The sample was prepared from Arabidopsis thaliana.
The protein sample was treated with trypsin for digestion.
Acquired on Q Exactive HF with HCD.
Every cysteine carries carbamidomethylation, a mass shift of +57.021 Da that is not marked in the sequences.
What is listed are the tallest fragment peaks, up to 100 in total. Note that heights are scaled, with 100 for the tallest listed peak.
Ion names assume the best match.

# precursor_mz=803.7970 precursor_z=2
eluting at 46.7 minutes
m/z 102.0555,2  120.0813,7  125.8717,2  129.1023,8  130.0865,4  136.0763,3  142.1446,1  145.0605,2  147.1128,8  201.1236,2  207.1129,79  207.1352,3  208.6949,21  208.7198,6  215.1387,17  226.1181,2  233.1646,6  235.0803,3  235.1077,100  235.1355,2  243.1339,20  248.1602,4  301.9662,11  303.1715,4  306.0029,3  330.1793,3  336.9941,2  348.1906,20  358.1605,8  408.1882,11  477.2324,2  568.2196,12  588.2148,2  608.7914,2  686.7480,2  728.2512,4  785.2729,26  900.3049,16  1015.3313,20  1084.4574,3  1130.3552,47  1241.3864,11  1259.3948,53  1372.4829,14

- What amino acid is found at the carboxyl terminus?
  Lysine, symbol K.

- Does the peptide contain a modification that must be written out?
  No, none to report.

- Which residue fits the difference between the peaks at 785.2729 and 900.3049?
  The observed gap, 115.0320, agrees with the residue mass of aspartate (D), 115.0269.

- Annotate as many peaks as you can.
  147.1128 y1+, 248.1602 y2+, 408.1882 y3+, 568.2196 y4+, 728.2512 y5+, 785.2729 y6+, 900.3049 y7+, 1015.3313 y8+, 1130.3552 y9+, 1259.3948 y10+, 1372.4829 y11+, 686.7480 y11++, 235.1077 b2+, 348.1906 b3+, 477.2324 b4+, 129.1023 y1-H2O+, 130.0865 y1-NH3+, 1241.3864 y10-H2O+, 330.1793 b3-H2O+, 207.1129 a2+, 215.1387 int IE-CO, 243.1339 int IE, 358.1605 int IED, 102.0555 imm E, 120.0813 imm F

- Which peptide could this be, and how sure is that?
  SFIEDDDGCCCTK
Reliability: almost certain

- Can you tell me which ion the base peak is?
  The peak at m/z 235.1077 belongs to b2+, i.e. the first 2 residues (SF), charge 1+.